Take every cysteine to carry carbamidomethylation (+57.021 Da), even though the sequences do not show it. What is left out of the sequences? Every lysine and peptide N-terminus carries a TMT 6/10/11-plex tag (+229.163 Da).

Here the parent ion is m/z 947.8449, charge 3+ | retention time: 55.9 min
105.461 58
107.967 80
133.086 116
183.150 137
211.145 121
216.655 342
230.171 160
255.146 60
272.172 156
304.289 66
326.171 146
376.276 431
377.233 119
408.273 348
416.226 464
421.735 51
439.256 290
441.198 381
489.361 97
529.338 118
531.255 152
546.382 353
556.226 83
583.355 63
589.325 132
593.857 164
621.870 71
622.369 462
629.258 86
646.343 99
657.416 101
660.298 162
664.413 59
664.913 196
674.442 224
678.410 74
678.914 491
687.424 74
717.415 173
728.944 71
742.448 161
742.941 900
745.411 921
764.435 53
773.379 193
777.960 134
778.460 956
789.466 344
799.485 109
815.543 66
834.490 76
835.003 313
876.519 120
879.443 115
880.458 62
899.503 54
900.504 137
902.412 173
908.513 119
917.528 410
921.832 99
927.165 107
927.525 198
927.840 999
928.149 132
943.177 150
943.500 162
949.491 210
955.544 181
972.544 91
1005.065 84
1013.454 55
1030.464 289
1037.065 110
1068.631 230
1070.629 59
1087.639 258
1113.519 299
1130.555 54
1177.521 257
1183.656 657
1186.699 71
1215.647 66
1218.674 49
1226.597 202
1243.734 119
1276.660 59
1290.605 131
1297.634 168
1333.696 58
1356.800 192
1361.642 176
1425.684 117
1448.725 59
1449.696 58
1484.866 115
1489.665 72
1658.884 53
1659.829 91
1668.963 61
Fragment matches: 376.276 y1 +K; 489.361 y2 +L; 546.382 y3 +G; 674.442 y4 +Q; 789.466 y5 +D; 917.528 y6 +Q; 1087.639 y8 +GI; 1218.674 y9 +M; 1333.696 y10 +D; 1448.725 y11 +D; 589.325 b3 +FPD; 646.343 b4 +G; 745.411 b5 +V; 955.544 b7 +PL; 1068.631 b8 +L; 1183.656 b9 +D; 657.416 y4-NH3; 900.504 y6-NH3; 717.415 a5; 326.171 LDP internal; 439.256 PLLD internal; 441.198 DPID internal; 629.258 PIDDMG internal; 230.171 cleaved tag
ID: FPDGVPLLDPIDDMGIQDQGLK (prob. 99%)
Modified residues: only the fixed ones
Elemental formula: C122[13C]8H207N27[15N]2O39S
Intensity explained: 31%
Cleavages seen: 16 of 21
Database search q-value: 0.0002
Measured neutral mass: 2840.513 Da

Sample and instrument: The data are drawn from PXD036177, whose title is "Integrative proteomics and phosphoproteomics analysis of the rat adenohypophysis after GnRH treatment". This sample is of Rattus norvegicus origin. Experimental condition: material: adenohypophysis; multiplexed conditions: negative control and GnRH (gonadorelin) treated. Protease: trypsin. Fragment spectra were generated by HCD and measured on Q Exactive HF.